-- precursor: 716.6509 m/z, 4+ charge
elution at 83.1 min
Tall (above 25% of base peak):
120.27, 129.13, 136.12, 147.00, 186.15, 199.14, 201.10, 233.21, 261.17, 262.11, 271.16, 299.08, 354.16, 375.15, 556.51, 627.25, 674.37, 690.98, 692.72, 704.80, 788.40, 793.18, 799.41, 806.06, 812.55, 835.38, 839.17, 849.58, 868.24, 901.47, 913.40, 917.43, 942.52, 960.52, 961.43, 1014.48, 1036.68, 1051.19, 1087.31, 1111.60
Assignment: AGGLMFNTGIGQHILKNPLIVNSIIDK
ID confidence: firm, 99%
Modified residues: none
Matched intensity: 31%
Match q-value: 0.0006
Source protein: Dimethyladenosine transferase (Dimt1, Q9D0D4)
Organism: Mus musculus
Observed mass: 2862.574 Da
Peaks accounted for: 788.40 -> y7; 129.13 -> b2 or y1-H2O; 901.47 -> y8; 299.08 -> b4; 1036.68 -> y19++; 262.11 -> y2; 186.15 -> b3; 375.15 -> y3; 1087.31 -> y20++; 1111.60 -> y10; 147.00 -> y1; 1014.48 -> y9; 692.72 -> b20+++

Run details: The peptides come from proteins digested with trypsin. Spectra from Orbitrap Fusion, fragmentation method HCD. Fragments were measured at unit resolution, so match them within 0.5 m/z.